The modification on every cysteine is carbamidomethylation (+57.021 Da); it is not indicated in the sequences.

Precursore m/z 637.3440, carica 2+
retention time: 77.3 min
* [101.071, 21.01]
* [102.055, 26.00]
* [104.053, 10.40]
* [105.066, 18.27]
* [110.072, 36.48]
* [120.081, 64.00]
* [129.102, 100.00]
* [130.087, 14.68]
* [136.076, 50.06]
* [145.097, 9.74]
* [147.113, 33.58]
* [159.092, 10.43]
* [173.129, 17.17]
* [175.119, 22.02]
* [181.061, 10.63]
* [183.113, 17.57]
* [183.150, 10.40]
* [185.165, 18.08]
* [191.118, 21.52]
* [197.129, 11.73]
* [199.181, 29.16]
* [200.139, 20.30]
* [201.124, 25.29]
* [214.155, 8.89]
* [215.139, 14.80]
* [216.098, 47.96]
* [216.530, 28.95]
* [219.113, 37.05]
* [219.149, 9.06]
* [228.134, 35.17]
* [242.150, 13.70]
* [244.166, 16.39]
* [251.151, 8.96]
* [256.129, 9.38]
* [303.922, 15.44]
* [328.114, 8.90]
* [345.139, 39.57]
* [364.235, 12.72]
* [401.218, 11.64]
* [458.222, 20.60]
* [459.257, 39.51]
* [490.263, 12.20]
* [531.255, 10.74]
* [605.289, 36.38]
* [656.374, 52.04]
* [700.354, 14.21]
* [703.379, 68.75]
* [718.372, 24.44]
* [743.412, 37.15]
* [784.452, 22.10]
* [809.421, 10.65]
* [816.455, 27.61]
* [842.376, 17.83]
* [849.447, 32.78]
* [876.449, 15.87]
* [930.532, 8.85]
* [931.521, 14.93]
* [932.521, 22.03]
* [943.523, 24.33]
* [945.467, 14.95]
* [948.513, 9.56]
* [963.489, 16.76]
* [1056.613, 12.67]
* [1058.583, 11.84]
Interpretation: SQEIIPFPNTK
Certainty: near certain
Share of listed intensity explained: 35%; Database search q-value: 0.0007; From protein: Tyrosyl-DNA phosphodiesterase 2 (Tdp2, Q9JJX7); Taxon: Mus musculus; Measured neutral mass: 1272.673 Da; Order not shown by the fragments: S1-Q2, P6-F7, P8-T10
Assignments:
* [101.071, 21.01] = imm. Q
* [102.055, 26.00] = imm. E
* [104.053, 10.40] = ?
* [105.066, 18.27] = ?
* [110.072, 36.48] = ?
* [120.081, 64.00] = imm. F
* [129.102, 100.00] = y1-H2O
* [130.087, 14.68] = y1-NH3
* [136.076, 50.06] = ?
* [145.097, 9.74] = ?
* [147.113, 33.58] = y1
* [159.092, 10.43] = ?
* [173.129, 17.17] = ?
* [175.119, 22.02] = ?
* [181.061, 10.63] = ?
* [183.113, 17.57] = ?
* [183.150, 10.40] = ?
* [185.165, 18.08] = ?
* [191.118, 21.52] = ?
* [197.129, 11.73] = ?
* [199.181, 29.16] = ?
* [200.139, 20.30] = ?
* [201.124, 25.29] = ?
* [214.155, 8.89] = ?
* [215.139, 14.80] = ?
* [216.098, 47.96] = b2
* [216.530, 28.95] = ?
* [219.113, 37.05] = ?
* [219.149, 9.06] = ?
* [228.134, 35.17] = ?
* [242.150, 13.70] = ?
* [244.166, 16.39] = ?
* [251.151, 8.96] = ?
* [256.129, 9.38] = ?
* [303.922, 15.44] = ?
* [328.114, 8.90] = b3-NH3
* [345.139, 39.57] = b3
* [364.235, 12.72] = ?
* [401.218, 11.64] = ?
* [458.222, 20.60] = b4
* [459.257, 39.51] = y4
* [490.263, 12.20] = ?
* [531.255, 10.74] = ?
* [605.289, 36.38] = ?
* [656.374, 52.04] = ?
* [700.354, 14.21] = ?
* [703.379, 68.75] = y6
* [718.372, 24.44] = ?
* [743.412, 37.15] = ?
* [784.452, 22.10] = ?
* [809.421, 10.65] = ?
* [816.455, 27.61] = y7
* [842.376, 17.83] = ?
* [849.447, 32.78] = ?
* [876.449, 15.87] = ?
* [930.532, 8.85] = ?
* [931.521, 14.93] = ?
* [932.521, 22.03] = ?
* [943.523, 24.33] = ?
* [945.467, 14.95] = ?
* [948.513, 9.56] = ?
* [963.489, 16.76] = ?
* [1056.613, 12.67] = ?
* [1058.583, 11.84] = y9

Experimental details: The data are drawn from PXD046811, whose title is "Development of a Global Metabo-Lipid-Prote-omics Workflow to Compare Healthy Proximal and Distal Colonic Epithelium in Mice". Taxonomy: Mus musculus. The sample: genotype: wild type; health: healthy. For digestion, trypsin was used. Acquisition: HCD on Q Exactive HF-X.